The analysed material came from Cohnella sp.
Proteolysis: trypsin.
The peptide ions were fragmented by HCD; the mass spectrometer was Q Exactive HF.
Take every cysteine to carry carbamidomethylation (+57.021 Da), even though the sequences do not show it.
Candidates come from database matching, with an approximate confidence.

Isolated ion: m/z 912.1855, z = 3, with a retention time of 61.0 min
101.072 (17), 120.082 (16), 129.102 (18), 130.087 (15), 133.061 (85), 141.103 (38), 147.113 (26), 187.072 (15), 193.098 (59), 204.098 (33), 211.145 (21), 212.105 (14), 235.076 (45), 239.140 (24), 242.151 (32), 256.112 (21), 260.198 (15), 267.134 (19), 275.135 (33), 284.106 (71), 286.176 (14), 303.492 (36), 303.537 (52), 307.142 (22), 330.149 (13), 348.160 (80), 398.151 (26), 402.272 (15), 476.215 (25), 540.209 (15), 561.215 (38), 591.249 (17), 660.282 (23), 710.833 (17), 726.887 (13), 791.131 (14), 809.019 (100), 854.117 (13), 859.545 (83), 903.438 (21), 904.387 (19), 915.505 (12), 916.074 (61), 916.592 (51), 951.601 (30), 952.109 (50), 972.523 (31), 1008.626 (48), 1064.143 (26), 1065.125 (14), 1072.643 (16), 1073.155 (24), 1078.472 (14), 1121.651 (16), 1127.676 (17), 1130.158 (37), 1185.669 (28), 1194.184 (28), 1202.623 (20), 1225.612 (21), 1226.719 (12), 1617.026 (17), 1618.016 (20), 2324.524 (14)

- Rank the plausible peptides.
  M(+15.99)SIQDQNAITPQALINIRPVIAAIK (prob. 0.99)

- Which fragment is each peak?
  * 147.113 = y1
* 260.198 = y2
* 402.272 = y4
* 1617.026 = y15
* 809.019 = y15^2+
* 859.545 = y16^2+
* 916.074 = y17^2+
* 951.601 = y18^2+
* 1008.626 = y19^2+
* 1072.643 = y20^2+
* 1130.158 = y21^2+
* 1194.184 = y22^2+
* 235.076 = b2
* 348.160 = b3
* 476.215 = b4
* 591.249 = b5
* 904.387 = b8
* 129.102 = y1-H2O
* 130.087 = y1-NH3
* 1064.143 = y20-NH3^2+
* 1121.651 = y21-NH3^2+
* 1185.669 = y22-NH3^2+
* 330.149 = b3-H2O
* 242.151 = int(IQ)
* 286.176 = int(AIT)
* 101.072 = Imm-Q
* 952.109 = y18^2+ iso1
* 1618.016 = y15 iso1

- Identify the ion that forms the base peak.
  m/z 809.019 is identified as y15^2+, representing the last 15 residues (PQALINIRPVIAAIK), charge 2+.

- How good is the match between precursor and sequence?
  The calculated m/z is 912.1810, so the error is +5.0 ppm.

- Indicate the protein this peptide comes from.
  DNA-directed RNA polymerase subunit beta (rpoB, A0A3D9HUI5, Cohnella phaseoli), residues 433 to 457 (not unique: other genes encoding it, 1).

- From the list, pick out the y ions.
  y1, y2, y4, y15, y16, y17, y18, y19, y20, y21 and y22.